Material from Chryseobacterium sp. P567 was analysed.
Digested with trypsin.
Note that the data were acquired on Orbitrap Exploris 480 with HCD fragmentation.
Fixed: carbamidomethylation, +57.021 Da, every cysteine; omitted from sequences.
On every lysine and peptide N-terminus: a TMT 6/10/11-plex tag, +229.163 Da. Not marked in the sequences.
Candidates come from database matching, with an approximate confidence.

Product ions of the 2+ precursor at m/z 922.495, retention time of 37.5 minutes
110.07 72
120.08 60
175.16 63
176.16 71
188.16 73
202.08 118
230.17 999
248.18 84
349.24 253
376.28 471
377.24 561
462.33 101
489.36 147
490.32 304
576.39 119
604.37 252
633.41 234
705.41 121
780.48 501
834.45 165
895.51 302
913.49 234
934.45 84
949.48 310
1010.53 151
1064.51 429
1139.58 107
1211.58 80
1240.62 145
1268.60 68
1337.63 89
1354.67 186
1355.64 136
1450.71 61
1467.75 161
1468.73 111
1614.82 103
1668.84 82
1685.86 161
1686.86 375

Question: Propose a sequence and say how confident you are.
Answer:
  FLNTEDDFGSLK, probability 99%

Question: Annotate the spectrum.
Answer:
y1: 376.28
y2: 489.36
y3: 576.39
y4: 633.41
y5: 780.48
y6: 895.51
y7: 1010.53
y8: 1139.58
y9: 1240.62
y10: 1354.67
y11: 1467.75
b1: 377.24
b2: 490.32
b3: 604.37
b4: 705.41
b5: 834.45
b6: 949.48
b7: 1064.51
b8: 1211.58
b9: 1268.60
b10: 1355.64
b10-H2O: 1337.63
b11-H2O: 1450.71
a1: 349.24
a2: 462.33
prec-H2O++: 913.49
immonium F: 120.08
intact tag: 230.17

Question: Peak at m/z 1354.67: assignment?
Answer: The ion y10 accounts for m/z 1354.67: the last 10 residues (NTEDDFGSLK), charge 1+.

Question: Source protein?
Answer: Carboxyl-terminal protease (AOB46_14370, A0A0N0IVL6, Chryseobacterium indologenes), residues 521 to 532 (shared; other genes: 5).

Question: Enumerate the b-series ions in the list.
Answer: b1, b2, b3, b4, b5, b6, b7, b8, b9 and b10.

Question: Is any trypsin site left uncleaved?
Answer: None.